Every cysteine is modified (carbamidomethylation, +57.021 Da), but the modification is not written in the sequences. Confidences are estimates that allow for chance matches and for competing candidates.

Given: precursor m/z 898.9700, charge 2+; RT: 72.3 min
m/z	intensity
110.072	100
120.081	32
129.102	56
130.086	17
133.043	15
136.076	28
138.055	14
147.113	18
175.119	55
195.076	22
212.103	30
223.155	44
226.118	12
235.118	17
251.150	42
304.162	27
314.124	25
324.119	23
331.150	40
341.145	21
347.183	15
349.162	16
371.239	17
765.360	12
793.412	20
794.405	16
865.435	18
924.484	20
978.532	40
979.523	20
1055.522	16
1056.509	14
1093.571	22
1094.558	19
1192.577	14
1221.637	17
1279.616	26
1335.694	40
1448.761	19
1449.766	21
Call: NPHLNKDLAFTLEER
Probability correct: 0.99
PTMs: none | Error: +2.1 ppm | Share of listed intensity explained: 61% | Source protein: NADP-dependent malic enzyme (ME1, P48163) | Position in protein: 21-35 | Species: Homo sapiens | Neutral mass: 1795.925 Da
Peaks accounted for: immonium H = 110.07 | y1 = 175.12 | int(HL-CO) = 223.16 | int(HL) = 251.15 | y8 = 978.53 | y11 = 1335.69 | b3-H2O = 331.15 | immonium F = 120.08 | b2 = 212.10 | y2 = 304.16 | b2-NH3 = 195.08 | y9 = 1093.57 | y12 13C = 1449.77 | y13++ = 793.41 | y12 = 1448.76 | y7 = 865.44 | int(PH) = 235.12 | y10 = 1221.64 | y6 = 794.41 | b3 = 349.16

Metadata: The sample was obtained from Homo sapiens. Sample conditions: material: primary fibroblasts; treatment: untreated control; extract: cytoplasmic fraction; method: LC-MS/MS data-dependent, Q Exactive, label-free. Peptides were produced with trypsin as the protease. Note that fragmentation was by HCD.